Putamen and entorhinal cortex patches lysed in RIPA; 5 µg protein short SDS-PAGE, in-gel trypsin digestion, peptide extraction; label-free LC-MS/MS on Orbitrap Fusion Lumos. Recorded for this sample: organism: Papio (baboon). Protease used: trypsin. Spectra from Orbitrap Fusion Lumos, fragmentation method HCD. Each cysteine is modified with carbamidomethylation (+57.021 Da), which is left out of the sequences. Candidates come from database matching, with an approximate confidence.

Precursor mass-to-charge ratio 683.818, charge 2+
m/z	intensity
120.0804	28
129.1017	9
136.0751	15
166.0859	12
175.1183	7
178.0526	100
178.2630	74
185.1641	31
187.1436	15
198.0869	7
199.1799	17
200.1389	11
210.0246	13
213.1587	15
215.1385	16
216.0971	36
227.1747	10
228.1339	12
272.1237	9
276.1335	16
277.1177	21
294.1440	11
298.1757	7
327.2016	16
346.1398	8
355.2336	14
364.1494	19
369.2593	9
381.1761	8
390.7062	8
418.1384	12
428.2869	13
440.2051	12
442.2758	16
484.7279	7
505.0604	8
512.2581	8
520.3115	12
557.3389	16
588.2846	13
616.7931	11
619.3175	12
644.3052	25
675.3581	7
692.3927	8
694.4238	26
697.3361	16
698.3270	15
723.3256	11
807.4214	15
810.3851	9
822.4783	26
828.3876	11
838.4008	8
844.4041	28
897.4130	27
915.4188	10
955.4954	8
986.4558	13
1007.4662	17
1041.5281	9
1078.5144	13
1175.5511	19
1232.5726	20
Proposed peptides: unassigned
Precursor neutral mass: 1365.621 Da